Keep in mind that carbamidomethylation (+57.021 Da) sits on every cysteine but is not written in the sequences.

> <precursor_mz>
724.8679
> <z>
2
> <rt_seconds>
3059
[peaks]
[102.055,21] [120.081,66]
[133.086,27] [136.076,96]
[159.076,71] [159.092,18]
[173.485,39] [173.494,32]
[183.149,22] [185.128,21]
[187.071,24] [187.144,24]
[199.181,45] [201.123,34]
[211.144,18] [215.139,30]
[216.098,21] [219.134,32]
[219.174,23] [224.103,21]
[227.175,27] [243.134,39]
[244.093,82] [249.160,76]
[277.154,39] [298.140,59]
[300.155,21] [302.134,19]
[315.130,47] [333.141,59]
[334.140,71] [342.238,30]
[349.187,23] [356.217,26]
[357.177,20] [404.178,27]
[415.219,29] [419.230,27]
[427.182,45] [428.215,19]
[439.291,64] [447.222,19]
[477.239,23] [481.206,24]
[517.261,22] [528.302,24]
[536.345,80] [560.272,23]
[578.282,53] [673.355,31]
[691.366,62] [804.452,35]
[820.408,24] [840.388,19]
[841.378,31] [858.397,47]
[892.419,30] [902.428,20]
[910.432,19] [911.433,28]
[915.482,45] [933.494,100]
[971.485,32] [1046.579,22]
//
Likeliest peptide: LLDNWDTLASTLS
Probability correct: 0.80
Also possible: none of these, 0.20
Fragment annotation: 159.09 (immonium W) | 199.18 (a2) | 201.12 (y2-H2O) | 219.13 (y2) | 227.18 (b2) | 840.39 (b7-H2O) | 841.38 (b7-NH3) | 858.40 (b7) | 971.49 (b8)

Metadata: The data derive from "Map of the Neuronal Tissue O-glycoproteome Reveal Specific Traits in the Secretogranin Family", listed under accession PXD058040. Taxon: Homo sapiens. Serum-free conditioned medium was reduced, alkylated and trypsin-digested. GAG-glycopeptides were enriched by SAX, desalted, and depolymerised with chondroitinase ABC and/or heparinase II/III. Samples were run by nanoLC C18 on an Orbitrap Fusion in positive mode with stepped-energy HCD (20–40%). For digestion, trypsin was used. Recorded with HCD fragmentation (instrument: Orbitrap Fusion).